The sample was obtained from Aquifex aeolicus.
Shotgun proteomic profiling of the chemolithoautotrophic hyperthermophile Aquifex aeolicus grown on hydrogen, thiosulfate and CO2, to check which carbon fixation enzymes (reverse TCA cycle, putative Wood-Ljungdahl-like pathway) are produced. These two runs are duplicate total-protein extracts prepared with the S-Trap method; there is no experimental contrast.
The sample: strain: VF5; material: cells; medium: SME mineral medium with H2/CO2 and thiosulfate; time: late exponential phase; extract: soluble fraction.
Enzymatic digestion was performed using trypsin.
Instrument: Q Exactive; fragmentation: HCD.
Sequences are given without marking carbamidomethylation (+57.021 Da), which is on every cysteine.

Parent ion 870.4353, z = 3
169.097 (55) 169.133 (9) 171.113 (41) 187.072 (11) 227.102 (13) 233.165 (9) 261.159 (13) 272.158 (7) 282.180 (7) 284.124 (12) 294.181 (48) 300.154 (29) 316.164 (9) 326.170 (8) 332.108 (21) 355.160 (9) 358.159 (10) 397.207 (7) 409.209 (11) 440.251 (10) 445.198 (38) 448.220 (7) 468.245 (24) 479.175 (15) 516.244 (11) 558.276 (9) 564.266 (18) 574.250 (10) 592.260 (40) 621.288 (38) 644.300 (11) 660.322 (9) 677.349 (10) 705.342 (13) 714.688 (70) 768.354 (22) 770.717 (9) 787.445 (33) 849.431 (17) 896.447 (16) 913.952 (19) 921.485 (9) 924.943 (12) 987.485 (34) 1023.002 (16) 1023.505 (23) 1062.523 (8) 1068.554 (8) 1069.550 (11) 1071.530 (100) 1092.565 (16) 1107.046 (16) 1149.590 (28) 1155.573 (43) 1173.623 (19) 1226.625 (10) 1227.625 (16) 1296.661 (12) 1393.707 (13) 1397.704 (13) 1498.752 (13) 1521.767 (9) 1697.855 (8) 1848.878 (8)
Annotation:
  169.10 internal PA
  171.11 b_2
  187.07 internal GE
  227.10 internal EP
  272.16 a_3
  284.12 internal GEP
  294.18 y_2
  300.15 b_3
  316.16 internal PAF
  355.16 internal GEPA
  397.21 b_4
  409.21 y_3
  440.25 a_5
  468.25 b_5
  516.24 internal PAFEA
  621.29 y_5
  644.30 internal PAFEAQ
  768.35 y_6
  770.72 y_21+++
  849.43 y_15++
  896.45 y_7
  913.95 y_16++
  987.49 y_17++
  1023.00 y_18++
  1023.51 y_18++ isotope
  1062.52 y_19-H2O++
  1071.53 y_19++
  1092.57 y_9
  1107.05 y_20++
  1149.59 y_10
  1155.57 y_21++
  1296.66 y_11
  1397.70 y_12
  1498.75 y_13
  1697.86 y_15
Likeliest peptide: LGEPAPAFEAQTTFGPVKFPDDFK, high, 99%
PTMs: none | Molecular formula: C123H177N27O36 | Calculated monoisotopic mass: 2608.2850 Da | Precursor mass error: -0.3 ppm | Intensity explained: 62% | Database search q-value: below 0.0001 | Source protein: Peroxiredoxin (aq_858, O67024) | Organism: Aquifex aeolicus | Precursor neutral mass: 2608.284 Da